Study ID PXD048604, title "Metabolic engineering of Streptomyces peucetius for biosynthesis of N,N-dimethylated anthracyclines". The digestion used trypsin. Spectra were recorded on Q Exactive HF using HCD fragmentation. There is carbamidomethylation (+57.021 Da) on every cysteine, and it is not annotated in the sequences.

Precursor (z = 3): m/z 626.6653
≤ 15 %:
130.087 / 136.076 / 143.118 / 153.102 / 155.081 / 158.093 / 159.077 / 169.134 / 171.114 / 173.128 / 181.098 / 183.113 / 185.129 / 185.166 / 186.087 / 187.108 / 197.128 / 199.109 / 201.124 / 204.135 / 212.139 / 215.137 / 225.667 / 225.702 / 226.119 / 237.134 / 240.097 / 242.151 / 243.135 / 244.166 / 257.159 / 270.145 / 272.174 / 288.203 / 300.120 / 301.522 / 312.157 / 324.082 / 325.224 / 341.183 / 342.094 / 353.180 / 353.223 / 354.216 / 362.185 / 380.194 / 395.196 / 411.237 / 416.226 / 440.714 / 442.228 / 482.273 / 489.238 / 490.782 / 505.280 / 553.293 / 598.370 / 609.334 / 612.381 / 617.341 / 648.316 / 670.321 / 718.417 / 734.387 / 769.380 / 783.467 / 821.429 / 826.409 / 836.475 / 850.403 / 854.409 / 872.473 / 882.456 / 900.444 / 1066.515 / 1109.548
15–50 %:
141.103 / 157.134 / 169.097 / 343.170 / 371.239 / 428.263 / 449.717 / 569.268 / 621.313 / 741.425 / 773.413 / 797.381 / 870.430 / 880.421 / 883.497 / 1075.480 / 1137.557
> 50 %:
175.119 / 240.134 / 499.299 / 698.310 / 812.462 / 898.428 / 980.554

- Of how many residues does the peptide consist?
  It contains 18 residues.

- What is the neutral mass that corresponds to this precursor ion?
  The expression (m/z − 1.00728) × 3 evaluates to 1876.974 Da.

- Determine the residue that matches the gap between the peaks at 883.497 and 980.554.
  Between the peaks lies a gap of 97.057, matching proline (P), for which the residue mass is 97.053.

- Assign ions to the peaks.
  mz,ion
175.119,y1 +R
371.239,y3 +PV
428.263,y4 +G
499.299,y5 +A
741.425,y7 +LE
812.462,y8 +A
883.497,y9 +A
980.554,y10 +P
490.782,y10 2+
343.170,b3 +RGE
569.268,b5 +PE
698.310,b6 +E
797.381,b7 +V
898.428,b8 +T
449.717,b8 2+
1066.515,b10 +PA
1137.557,b11 +A
158.093,y1-NH3
257.159,y2-NH3
354.216,y3-NH3
411.237,y4-NH3
482.273,y5-NH3
880.421,b8-H2O
440.714,b8-H2O 2+
489.238,b9-H2O 2+
769.380,a7
870.430,a8
141.103,PA-CO internal
155.081,GP internal
157.134,AL-CO internal
169.097,PA internal
169.134,PV-CO internal
171.114,TP-CO internal
173.128,VT-CO internal
181.098,TP-H2O internal
183.113,VT-H2O internal
185.129,AL internal
197.128,PV internal
199.109,TP internal
201.124,VT internal
215.137,LE-CO internal
226.119,AGP internal
240.134,PAA internal
243.135,LE internal
270.145,TPA internal
341.183,TPAA internal

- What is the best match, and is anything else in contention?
  RGEPEEVTPAALEAGPVR, 99%

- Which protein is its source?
  Sensory transduction protein RegX3 (OGH68_16630, A0ABY6I7Q9), residues 119 to 136.

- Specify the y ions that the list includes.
  y1, y3, y4, y5, y7, y8, y9 and y10.

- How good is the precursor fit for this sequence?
  The computed m/z is 626.6620; the error is therefore +5.2 ppm.